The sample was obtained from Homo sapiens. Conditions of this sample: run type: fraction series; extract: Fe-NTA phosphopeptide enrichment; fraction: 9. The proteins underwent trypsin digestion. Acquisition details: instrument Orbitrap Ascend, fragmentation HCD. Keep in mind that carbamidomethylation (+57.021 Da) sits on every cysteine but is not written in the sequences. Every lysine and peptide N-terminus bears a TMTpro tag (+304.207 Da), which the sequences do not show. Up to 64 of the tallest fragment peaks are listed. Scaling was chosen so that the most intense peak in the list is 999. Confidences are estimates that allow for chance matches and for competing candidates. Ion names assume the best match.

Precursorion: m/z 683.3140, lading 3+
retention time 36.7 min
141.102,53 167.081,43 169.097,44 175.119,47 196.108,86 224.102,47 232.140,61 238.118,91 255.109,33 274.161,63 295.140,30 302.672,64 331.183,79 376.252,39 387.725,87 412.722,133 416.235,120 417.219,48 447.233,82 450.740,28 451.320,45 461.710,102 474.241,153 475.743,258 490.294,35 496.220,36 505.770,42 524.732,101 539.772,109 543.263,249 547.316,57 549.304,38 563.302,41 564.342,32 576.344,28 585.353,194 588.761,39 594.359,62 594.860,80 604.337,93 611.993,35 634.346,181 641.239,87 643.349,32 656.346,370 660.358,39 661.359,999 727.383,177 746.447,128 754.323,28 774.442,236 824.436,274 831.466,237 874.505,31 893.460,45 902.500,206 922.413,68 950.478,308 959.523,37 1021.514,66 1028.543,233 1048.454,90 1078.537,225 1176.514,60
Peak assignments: 661.359 = b6, 656.346 = y7-H3PO4, 824.436 = y9-H3PO4, 543.263 = y6-H3PO4, 831.466 = b8, 774.442 = b7, 1028.543 = b11-H3PO4, 902.500 = b9, 727.383 = y8-H3PO4, 474.241 = y5, 412.722 = y9-H3PO4 2+, 746.447 = a7, 461.710 = y9 2+, 524.732 = y11-H3PO4 2+, 604.337 = b5, 1048.454 = y11-H3PO4, 641.239 = y6, 922.413 = y9, 232.140 = y2, 1176.514 = y13-H3PO4, 547.316 = b4, 141.102 = internal PA-CO, 417.219 = y4, 175.119 = y1, 169.097 = internal PA, 588.761 = y13-H3PO4 2+, 376.252 = b1, 959.523 = b10, 496.220 = y10-H3PO4 2+, 490.294 = b3, 643.349 = b6-H2O, 874.505 = a9, 576.344 = a5, 754.323 = y7
ID: AGGGGGLGAGS[+79.9663]PALS[+79.9663]GGQGR (0.99)
Modified residues: phosphorylation on S11 and phosphorylation on S15; Calculated mass: 2046.9210 Da; Matched intensity: 63%; Backbone bonds with an ion: 16 of 19; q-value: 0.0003; Species: Homo sapiens; Measured neutral mass: 2046.920 Da